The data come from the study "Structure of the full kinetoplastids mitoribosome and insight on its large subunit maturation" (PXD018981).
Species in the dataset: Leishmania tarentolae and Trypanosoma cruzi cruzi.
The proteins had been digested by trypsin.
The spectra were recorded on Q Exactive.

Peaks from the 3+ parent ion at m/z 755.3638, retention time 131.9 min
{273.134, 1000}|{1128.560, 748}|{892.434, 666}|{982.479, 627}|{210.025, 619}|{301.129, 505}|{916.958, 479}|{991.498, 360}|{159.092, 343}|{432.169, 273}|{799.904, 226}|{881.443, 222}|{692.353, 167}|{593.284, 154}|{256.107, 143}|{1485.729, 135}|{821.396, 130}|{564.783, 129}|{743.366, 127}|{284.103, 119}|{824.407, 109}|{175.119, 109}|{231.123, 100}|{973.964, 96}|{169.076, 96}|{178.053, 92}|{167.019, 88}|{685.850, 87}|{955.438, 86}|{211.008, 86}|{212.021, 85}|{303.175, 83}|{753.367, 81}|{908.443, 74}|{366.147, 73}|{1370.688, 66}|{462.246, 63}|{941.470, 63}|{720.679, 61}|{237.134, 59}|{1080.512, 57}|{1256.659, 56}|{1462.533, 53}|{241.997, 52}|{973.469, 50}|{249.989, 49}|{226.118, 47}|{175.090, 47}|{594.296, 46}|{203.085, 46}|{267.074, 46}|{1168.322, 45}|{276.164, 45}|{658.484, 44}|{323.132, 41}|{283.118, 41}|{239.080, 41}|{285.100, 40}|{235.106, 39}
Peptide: NWMAYLDNKHVAEVMWTR (confidence 99%)
Modifications: none; Molecular formula: C102H150N28O27S2; Error: +1.3 ppm; Explained intensity: 76%; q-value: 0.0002; Neutral mass: 2263.070 Da; Stretches of unproven order: N1-W2
Peak labels: a2+ = 273.134, y9+ = 1128.560, y7+ = 892.434, y16++ = 982.479, b2+ = 301.129, y15++ = 916.958, y8+ = 991.498, W immonium = 159.092, b3+ = 432.169, y13++ = 799.904, y14++ = 881.443, y5+ = 692.353, y4+ = 593.284, y12+ = 1485.729, y6+ = 821.396, y9++ = 564.783, y12++ = 743.366, b2-NH3+ = 284.103, y1+ = 175.119, y16-NH3++ = 973.964, y11++ = 685.850, y15-NH3++ = 908.443, internal MAY = 366.147, y11+ = 1370.688, y3+ = 462.246, internal HV = 237.134, y10+ = 1256.659, y16-H2O++ = 973.469, internal MA-CO = 175.090, internal MA = 203.085, y2+ = 276.164, b2-H2O+ = 283.118, internal AY = 235.106